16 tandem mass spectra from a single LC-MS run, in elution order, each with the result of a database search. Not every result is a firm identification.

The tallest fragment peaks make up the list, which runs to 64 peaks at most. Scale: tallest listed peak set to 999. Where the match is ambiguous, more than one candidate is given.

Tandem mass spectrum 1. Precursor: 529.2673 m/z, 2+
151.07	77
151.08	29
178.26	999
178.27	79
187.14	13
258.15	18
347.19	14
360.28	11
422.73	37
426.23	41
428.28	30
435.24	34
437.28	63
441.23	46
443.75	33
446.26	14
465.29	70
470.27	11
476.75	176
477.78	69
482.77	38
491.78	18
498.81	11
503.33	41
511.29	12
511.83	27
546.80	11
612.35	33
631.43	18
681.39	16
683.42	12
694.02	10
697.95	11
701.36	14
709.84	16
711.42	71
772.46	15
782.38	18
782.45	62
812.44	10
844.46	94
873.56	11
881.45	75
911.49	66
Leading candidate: no reliable match

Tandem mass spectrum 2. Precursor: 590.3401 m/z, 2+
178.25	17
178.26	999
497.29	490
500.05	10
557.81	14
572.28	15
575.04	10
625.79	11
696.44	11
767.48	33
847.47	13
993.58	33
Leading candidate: unassigned

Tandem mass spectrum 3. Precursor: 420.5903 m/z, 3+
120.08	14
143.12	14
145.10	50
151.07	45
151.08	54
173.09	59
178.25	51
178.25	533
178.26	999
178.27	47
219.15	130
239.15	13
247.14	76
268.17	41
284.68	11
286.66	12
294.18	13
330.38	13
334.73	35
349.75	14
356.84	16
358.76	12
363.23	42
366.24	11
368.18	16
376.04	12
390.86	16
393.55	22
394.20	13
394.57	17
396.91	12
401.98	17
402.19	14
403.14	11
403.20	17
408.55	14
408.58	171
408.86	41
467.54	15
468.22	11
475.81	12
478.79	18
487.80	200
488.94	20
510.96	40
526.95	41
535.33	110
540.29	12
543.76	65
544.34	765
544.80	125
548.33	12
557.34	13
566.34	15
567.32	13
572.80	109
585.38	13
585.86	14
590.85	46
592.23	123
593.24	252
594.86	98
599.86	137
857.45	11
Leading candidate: ATLEETLVKKK
Probability: 0.55
Runners-up: ATITDKELLKK [0.35]
The fragments do not clearly separate these candidates.
Ions assigned for the first candidate: y6++ at 358.76; y8++ at 487.80; y9++ at 544.34; y9+++ at 363.23; y10++ at 594.86; y10+++ at 396.91; b2 at 173.09; y6-H2O++ at 349.75; y8-H2O++ at 478.79; y9-H2O++ at 535.33; y10-H2O++ at 585.86; b3-H2O at 268.17; b10-H2O++ at 548.33; a2 at 145.10

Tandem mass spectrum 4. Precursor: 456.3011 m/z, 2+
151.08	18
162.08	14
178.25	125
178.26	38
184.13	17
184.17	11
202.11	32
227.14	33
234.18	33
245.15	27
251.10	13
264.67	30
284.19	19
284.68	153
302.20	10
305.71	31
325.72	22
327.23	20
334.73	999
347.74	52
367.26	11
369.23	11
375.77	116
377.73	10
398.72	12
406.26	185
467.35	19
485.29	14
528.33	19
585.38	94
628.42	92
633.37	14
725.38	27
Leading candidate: no confident match

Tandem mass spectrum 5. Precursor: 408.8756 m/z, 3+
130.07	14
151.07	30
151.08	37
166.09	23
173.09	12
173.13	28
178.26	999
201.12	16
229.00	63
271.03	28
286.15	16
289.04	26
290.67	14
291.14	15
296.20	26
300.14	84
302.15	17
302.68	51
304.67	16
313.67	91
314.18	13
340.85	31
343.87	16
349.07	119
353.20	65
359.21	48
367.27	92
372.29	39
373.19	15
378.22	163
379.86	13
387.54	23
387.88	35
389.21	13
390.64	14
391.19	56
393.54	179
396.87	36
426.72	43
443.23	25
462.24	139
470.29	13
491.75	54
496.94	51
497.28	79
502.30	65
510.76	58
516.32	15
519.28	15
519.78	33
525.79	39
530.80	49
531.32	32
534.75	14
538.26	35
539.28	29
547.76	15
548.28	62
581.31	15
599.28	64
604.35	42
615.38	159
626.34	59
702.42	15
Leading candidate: SPREEPRAPW
Probability: 0.75
Ions assigned: y2 at 302.15; y3 at 373.19; y5 at 626.34; y5++ at 313.67; y9+++ at 379.86; b5 at 599.28; b5++ at 300.14; b7++ at 426.72; b8++ at 462.24; b9++ at 510.76; b5-H2O++ at 291.14

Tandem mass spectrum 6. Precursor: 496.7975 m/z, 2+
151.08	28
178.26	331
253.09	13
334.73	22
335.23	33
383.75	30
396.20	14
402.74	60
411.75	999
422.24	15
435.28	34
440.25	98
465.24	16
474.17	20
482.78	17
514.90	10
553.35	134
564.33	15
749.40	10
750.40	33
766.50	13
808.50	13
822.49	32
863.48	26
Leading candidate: unassigned

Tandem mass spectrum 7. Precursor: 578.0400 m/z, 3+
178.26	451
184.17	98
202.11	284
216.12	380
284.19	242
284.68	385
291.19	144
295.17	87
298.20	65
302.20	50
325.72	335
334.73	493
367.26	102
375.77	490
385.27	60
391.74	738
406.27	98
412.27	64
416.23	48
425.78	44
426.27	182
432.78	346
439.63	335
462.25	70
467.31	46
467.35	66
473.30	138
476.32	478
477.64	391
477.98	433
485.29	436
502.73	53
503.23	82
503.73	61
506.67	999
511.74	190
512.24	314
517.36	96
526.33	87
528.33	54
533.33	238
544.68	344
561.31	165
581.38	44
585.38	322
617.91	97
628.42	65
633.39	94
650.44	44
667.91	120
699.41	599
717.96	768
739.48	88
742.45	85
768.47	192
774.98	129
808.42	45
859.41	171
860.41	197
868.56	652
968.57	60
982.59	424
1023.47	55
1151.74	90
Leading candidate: LLAPVRLTGLVTVLGPL
Probability: 0.50
Ions assigned: y9 at 868.56; y14++ at 717.96; b6 at 650.44; b6++ at 325.72; b12++ at 617.91

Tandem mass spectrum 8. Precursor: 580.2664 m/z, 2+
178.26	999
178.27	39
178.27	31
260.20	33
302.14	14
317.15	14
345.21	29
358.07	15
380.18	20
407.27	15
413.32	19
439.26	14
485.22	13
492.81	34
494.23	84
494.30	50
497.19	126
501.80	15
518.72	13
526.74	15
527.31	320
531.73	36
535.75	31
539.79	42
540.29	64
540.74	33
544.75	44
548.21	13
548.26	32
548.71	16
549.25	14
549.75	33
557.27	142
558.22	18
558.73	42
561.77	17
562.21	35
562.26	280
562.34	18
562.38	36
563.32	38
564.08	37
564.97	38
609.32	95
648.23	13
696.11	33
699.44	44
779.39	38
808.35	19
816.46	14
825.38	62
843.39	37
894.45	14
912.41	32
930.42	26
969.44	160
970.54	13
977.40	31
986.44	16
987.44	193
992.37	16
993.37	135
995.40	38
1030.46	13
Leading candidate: no reliable match

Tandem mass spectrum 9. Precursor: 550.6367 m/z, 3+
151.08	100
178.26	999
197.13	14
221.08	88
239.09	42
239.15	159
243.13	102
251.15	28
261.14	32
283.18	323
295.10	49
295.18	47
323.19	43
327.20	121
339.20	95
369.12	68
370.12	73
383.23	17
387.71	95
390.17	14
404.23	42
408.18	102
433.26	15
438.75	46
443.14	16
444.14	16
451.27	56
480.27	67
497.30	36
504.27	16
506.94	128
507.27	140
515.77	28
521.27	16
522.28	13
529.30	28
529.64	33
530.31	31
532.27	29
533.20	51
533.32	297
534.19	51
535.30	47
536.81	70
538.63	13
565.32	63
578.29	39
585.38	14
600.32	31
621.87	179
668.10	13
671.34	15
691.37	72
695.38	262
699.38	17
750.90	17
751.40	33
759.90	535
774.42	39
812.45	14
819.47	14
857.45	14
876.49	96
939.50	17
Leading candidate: IHSLPPEGKLGIM(ox)EL
Probability: 0.99
Ions assigned: y2 at 261.14; y3 at 408.18; y4 at 521.27; y5 at 578.29; y6 at 691.37; y7 at 819.47; y8 at 876.49; y8++ at 438.75; y11++ at 600.32; b2 at 251.15; b4 at 451.27; b6++ at 323.19; b7 at 774.42; b7++ at 387.71; b9++ at 480.27; b10++ at 536.81; b11++ at 565.32; b12++ at 621.87; b13++ at 695.38; b14++ at 759.90; y2-H2O at 243.13; y3-H2O at 390.17; b4-H2O at 433.26; b5-H2O at 530.31; b14-H2O++ at 750.90; precursor-CH4SO+++ at 529.30; precursor-CH4SO+++ iso1 at 529.64

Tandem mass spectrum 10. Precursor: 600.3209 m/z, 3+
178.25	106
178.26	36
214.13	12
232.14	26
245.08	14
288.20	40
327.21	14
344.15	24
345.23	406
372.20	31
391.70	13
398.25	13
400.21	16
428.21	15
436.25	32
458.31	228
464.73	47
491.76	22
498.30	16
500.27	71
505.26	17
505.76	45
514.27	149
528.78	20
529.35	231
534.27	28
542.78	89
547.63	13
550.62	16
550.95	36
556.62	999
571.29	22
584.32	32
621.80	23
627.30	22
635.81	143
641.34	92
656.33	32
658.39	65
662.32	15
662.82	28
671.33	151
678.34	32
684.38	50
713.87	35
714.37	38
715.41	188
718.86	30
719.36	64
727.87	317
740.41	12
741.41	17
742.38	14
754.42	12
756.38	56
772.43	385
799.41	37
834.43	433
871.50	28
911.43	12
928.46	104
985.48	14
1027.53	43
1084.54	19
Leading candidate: no confident match

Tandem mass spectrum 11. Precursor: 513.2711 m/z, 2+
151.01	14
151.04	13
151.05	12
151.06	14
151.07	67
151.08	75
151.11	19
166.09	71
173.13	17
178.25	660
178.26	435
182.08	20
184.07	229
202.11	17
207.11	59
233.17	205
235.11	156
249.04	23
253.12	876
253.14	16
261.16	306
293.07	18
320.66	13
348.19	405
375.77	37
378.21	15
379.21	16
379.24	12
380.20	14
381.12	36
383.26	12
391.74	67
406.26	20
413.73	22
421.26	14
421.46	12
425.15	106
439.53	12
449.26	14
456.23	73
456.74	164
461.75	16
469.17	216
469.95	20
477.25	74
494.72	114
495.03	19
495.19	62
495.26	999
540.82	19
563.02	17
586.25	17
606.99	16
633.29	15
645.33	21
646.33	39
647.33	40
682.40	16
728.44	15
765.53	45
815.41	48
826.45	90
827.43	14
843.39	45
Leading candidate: unknown

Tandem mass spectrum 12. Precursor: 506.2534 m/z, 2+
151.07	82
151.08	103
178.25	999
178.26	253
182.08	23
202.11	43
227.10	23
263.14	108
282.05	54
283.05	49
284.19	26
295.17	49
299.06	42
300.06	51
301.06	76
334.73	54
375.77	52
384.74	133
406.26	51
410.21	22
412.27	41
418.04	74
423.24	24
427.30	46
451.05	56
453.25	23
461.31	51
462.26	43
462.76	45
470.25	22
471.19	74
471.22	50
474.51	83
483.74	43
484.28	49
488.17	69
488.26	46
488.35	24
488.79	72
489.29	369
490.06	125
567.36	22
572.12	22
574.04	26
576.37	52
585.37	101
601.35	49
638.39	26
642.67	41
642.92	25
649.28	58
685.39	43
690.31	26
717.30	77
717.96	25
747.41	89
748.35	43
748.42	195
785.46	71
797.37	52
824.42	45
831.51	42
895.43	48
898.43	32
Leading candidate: LEANTSTLY
Probability: 0.20
Runners-up: LTDQGTTLY [0.10]
The fragments do not clearly separate these candidates.
Ions assigned for the first candidate: y1 at 182.08; y2 at 295.17; y8 at 898.43; b4-H2O at 410.21

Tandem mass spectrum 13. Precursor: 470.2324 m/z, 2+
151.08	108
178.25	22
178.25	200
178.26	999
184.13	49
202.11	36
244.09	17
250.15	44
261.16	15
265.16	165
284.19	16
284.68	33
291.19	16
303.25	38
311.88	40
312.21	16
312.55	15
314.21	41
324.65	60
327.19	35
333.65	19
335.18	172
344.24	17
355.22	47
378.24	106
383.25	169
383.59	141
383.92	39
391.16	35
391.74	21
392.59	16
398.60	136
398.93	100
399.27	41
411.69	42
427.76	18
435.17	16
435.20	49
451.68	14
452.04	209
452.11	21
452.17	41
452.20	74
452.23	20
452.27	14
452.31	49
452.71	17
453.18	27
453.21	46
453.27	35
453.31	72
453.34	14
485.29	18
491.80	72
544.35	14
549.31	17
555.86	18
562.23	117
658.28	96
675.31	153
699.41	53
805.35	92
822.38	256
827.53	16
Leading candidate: AGDFGNIFV
Probability: 0.90
Ions assigned: y2 at 265.16; y3 at 378.24; y5 at 549.31; b3 at 244.09; b4 at 391.16; b6 at 562.23; b7 at 675.31; b8 at 822.38; b7-NH3 at 658.28; b8-NH3 at 805.35

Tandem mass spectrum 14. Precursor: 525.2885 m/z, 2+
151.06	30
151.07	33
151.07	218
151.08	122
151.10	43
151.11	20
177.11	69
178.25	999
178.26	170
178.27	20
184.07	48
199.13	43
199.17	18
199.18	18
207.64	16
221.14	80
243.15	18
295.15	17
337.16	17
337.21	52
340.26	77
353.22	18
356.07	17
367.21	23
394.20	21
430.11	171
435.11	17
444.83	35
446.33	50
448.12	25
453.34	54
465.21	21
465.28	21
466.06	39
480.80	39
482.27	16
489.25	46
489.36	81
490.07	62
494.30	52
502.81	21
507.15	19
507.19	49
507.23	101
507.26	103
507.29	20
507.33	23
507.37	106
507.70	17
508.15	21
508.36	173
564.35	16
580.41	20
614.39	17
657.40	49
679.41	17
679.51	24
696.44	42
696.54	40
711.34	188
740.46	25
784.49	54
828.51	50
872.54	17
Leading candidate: unassigned

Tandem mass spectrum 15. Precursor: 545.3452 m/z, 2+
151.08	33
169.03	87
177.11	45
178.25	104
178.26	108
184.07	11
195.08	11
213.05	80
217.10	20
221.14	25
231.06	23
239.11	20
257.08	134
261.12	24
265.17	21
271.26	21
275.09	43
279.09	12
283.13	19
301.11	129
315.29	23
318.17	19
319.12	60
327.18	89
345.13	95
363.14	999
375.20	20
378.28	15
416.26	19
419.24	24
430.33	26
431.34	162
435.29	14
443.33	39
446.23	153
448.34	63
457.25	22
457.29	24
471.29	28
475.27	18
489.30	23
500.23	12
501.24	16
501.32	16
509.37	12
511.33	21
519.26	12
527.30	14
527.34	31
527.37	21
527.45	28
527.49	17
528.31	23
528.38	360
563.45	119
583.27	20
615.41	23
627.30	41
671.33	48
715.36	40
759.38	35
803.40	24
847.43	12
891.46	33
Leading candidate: unidentified

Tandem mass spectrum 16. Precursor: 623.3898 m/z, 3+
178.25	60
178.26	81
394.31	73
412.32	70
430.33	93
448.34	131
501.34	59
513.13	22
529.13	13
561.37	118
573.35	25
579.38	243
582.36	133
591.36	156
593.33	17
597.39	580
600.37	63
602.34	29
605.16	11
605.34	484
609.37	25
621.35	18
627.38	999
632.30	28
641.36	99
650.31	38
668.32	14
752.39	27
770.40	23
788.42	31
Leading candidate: unidentified

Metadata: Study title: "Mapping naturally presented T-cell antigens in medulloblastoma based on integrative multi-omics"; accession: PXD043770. Taxon: Homo sapiens. Tissue lysed in CHAPS buffer; HLA-I (W6/32) and HLA-II (Tü39/L243) immunoaffinity purification, TFA elution, ultrafiltration; some ZipTip C18 desalted, others direct injection; label-free DDA on Orbitrap Fusion Lumos. Sample details: material: brain tumor tissue; clinical group: medulloblastoma; extract: HLA class I immunoprecipitation (W6/32). The samples were not digested with a protease. Setup: Orbitrap Fusion Lumos, CID.